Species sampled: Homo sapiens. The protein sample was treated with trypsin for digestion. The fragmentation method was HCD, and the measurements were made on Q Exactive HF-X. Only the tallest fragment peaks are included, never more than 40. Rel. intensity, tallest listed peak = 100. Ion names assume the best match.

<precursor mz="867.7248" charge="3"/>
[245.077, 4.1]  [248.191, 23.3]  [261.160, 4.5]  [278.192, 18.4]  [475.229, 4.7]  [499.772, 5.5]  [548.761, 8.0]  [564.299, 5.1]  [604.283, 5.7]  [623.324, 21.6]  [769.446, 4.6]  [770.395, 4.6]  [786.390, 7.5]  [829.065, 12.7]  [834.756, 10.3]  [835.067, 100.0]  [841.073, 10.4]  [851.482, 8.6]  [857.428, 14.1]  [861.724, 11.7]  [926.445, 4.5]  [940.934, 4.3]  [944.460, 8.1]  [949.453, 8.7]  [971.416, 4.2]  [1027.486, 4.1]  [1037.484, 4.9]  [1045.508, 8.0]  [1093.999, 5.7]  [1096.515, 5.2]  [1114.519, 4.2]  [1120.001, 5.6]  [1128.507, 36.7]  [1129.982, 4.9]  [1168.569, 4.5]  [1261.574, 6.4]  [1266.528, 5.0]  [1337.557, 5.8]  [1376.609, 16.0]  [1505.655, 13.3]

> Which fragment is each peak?
245.08 [int ED], 248.19 [y(2)], 475.23 [y(8)^2], 499.77 [y(9)-H3PO4^2], 548.76 [y(9)^2], 564.30 [y(10)-H3PO4^2], 604.28 [y(10)-H2O^2], 623.32 [b(5)], 786.39 [b(6)], 835.07 [parent-H3PO4^3], 851.48 [y(8)-H3PO4], 857.43 [b(7)], 861.72 [parent-H2O^3], 926.45 [b(8)-H2O], 940.93 [y(17)-H3PO4^2], 944.46 [b(8)], 949.45 [y(8)], 1027.49 [b(9)-H2O], 1045.51 [b(9)], 1094.00 [b(19)^2], 1096.52 [y(9)], 1114.52 [b(10)-H2O], 1128.51 [b(20)-H3PO4^2], 1261.57 [b(11)], 1376.61 [b(12)], 1505.66 [b(13)]

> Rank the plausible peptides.
1) R[Label:13C(6)]FPTDYASTSEDEFGSNR[Label:13C(6)]NS[Phospho]PK[Label:2H(4)] | almost certain

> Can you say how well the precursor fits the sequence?
Theory gives m/z 867.7246; the error is then +0.2 ppm.

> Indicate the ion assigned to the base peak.
m/z 835.067: parent-H3PO4^3, the whole peptide after loss of phosphoric acid.

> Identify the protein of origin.
Centrosomal protein of 170 kDa (CEP170, Q5SW79), residues 1232 to 1253.